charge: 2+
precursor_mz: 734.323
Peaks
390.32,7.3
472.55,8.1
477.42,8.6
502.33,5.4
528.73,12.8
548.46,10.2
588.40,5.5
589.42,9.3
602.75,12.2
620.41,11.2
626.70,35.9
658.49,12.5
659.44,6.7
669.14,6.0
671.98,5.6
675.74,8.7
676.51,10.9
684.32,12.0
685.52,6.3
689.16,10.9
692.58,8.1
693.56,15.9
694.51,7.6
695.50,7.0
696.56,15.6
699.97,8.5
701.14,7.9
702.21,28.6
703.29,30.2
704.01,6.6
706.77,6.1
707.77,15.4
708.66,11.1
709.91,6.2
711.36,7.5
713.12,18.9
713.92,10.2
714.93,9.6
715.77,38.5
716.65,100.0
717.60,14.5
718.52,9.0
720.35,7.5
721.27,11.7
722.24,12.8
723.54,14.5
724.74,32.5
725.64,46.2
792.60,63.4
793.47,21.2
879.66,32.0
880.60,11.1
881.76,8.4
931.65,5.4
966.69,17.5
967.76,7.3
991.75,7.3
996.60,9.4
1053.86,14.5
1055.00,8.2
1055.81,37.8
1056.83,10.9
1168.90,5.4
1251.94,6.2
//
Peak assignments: [(390.32, "y(3)+"), (477.42, "y(4)+"), (548.46, "y(5)+"), (792.60, "y(7)+"), (879.66, "y(8)+"), (966.69, "y(9)+"), (1053.86, "y(10)+"), (620.41, "y(12)++"), (502.33, "b(5)+"), (589.42, "b(6)+"), (676.51, "b(7)+"), (991.75, "b(10)+"), (669.14, "y(13)-H2O++"), (658.49, "b(7)-H2O+"), (725.64, "precursor-H2O++"), (659.44, "b(7)-H2O+ M+1"), (793.47, "y(7)+ M+1"), (880.60, "y(8)+ M+1"), (967.76, "y(9)+ M+1"), (1055.00, "y(10)+ M+1")]
Putative IDs:
1. LDADSSSPM[Oxidation]ASSQR (prob. 99%)
Elemental formula: C56H94N18O26S
Theoretical neutral mass: 1466.6307 Da
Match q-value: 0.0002
Precursor neutral mass: 1466.631 Da

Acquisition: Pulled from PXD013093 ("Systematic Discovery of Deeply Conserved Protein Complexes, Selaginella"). The sample derives from Selaginella moellendorffii. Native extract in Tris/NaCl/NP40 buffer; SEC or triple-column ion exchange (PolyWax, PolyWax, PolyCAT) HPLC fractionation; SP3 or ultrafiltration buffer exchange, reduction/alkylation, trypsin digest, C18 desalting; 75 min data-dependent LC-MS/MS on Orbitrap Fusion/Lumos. Recorded for this sample: run type: fraction series; material: green tissue; extract: native protein extract, size exclusion chromatography; fraction: SEC fraction 05. Digestion: trypsin. Run on Orbitrap Fusion Lumos. Fragment tolerance: 0.5 m/z.